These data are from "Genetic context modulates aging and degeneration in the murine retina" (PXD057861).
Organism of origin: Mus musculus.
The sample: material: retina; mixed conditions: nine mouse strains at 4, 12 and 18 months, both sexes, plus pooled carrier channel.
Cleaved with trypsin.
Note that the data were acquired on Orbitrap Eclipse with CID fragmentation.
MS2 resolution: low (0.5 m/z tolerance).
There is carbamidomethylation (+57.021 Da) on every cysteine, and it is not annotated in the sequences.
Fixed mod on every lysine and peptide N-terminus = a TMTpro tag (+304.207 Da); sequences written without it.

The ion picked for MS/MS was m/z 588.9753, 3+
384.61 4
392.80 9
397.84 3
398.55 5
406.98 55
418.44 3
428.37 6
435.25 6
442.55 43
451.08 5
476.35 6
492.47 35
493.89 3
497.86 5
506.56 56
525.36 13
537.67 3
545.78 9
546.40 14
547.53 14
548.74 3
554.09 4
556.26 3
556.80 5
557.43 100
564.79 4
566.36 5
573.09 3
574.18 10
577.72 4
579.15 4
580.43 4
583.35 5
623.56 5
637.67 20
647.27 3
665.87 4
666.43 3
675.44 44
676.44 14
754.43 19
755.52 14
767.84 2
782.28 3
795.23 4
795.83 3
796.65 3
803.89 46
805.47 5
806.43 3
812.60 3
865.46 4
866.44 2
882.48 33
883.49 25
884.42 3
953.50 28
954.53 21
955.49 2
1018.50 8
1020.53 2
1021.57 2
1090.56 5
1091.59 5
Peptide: GGGAQHAQYVGPYR (99%)
Modifications: only the fixed ones
Chemical formula: C72[13C]7H118N22[15N]2O22
Backbone bonds with an ion: 7 of 13
Protein: Serine/threonine-protein kinase BRSK2 (Brsk2, Q69Z98)
Protein positions: 8-21
Protein's organism: Mus musculus
Peptide ends: one end was not made by the enzyme
Order not fixed by the main ion series: G1-G3, A4-Q5, Y9-V10, P12-R14
Marked peaks:
ion	m/z
b6 2+ or y10 3+	406.98
y3	435.25
b7 2+	442.55
b3	476.35
y4	492.47
b8 2+	506.56
y9 2+	545.78
b10 2+	637.67
b5	675.44
b5 13C	676.44
y6	754.43
b6	812.60
y7	882.48
y8	953.50
y8 13C	954.53
y9	1090.56